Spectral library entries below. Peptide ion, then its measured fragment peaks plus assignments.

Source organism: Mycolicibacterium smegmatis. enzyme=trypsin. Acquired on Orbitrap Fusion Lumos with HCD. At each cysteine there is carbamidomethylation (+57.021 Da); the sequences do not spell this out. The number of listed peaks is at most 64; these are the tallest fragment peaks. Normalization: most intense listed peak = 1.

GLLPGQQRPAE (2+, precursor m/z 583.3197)
110.071 / 0.049
129.101 / 0.223
136.075 / 0.098
143.117 / 0.058 a2
147.112 / 0.072
171.112 / 0.099 b2
239.174 / 0.032
243.132 / 0.023
253.092 / 0.077
262.138 / 0.084
284.122 / 0.027
284.195 / 0.053 b3
316.149 / 0.031 y3
368.116 / 0.025
368.197 / 0.049
373.640 / 0.018
377.166 / 0.018
433.209 / 0.069 y8-17(2+)
441.723 / 1.000 y8(2+)
449.690 / 0.060
498.265 / 0.097 y9(2+)
517.259 / 0.043
574.758 / 0.041
600.307 / 0.047 y5
607.217 / 0.108
644.313 / 0.027
656.321 / 0.020
715.857 / 0.028
726.102 / 0.022
728.366 / 0.024 y6
759.401 / 0.020
785.386 / 0.141 y7
859.852 / 0.020
882.438 / 0.493 y8
Certainty: secure